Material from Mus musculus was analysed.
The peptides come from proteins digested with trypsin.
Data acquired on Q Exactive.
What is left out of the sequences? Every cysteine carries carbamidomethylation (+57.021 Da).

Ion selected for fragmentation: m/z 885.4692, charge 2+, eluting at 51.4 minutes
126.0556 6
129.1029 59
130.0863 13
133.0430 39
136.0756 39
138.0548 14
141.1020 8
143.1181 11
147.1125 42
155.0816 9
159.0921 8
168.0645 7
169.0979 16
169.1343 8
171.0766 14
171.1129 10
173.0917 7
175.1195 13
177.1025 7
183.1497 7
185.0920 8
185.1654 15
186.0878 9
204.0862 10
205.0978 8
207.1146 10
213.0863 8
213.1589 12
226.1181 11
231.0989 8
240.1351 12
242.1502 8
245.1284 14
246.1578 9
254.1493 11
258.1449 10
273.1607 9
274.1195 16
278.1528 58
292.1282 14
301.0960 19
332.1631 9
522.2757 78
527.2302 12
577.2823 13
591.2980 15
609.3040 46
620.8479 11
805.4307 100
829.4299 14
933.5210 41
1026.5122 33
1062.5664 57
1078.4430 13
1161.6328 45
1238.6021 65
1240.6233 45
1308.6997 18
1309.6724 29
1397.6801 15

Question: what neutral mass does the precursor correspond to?
By the relation M = (m/z − 1.00728) × 2, M is 1768.924 Da.

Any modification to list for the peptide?
None to report.

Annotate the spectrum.
147.11 [y1] | 278.15 [y2] | 522.28 [y4] | 805.43 [y7] | 933.52 [y8] | 1308.70 [y11] | 171.11 [b2] | 609.30 [b6] | 1062.57 [b10] | 1161.63 [b11] | 129.10 [y1-H2O] | 130.09 [y1-NH3] | 591.30 [b6-H2O] | 143.12 [a2] | 177.10 [int GF-CO] | 185.09 [int SP] | 205.10 [int GF] | 240.14 [int EK-H2O] | 245.13 [int PF] | 258.14 [int EK] | 274.12 [int FGS-H2O] | 292.13 [int FGS] | 332.16 [int SPF]

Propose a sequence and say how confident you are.
* LGFGSFVEKPVSPFMK, 99%

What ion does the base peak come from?
m/z 805.4307 corresponds to y7, i.e. the last 7 residues (PVSPFMK), charge 1+.

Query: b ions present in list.
b2, b6, b10 and b11.

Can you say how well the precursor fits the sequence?
Computed m/z 885.4684, giving +0.9 ppm error.

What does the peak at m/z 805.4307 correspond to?
The ion y7 accounts for m/z 805.4307: the last 7 residues (PVSPFMK), charge 1+.